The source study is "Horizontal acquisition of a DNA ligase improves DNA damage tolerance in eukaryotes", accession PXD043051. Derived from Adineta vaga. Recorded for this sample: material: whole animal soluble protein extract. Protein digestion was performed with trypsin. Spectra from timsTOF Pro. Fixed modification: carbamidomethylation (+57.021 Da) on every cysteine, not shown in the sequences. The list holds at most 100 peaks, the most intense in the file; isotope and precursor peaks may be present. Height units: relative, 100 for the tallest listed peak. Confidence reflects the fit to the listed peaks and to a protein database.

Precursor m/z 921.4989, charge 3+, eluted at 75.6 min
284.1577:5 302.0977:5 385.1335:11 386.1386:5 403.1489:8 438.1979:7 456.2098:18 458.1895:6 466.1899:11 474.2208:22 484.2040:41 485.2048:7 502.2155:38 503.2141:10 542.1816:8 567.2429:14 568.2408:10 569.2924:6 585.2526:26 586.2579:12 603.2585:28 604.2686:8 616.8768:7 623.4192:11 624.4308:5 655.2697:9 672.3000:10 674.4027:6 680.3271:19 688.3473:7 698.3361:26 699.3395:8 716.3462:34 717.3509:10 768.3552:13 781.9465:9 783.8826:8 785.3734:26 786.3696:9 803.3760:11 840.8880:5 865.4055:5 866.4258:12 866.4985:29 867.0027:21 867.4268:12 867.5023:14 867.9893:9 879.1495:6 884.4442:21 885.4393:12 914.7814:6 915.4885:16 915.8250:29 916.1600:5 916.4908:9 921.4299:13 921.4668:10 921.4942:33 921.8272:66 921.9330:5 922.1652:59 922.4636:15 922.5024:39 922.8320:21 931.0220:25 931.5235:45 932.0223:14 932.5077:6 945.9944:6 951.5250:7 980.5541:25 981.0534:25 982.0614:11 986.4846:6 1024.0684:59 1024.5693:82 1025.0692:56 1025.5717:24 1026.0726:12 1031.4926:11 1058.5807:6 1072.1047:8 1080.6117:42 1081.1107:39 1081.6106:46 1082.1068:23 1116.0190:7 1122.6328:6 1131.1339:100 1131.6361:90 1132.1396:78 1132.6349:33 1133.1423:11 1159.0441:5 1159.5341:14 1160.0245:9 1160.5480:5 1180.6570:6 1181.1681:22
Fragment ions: -
Candidates, best first: unassigned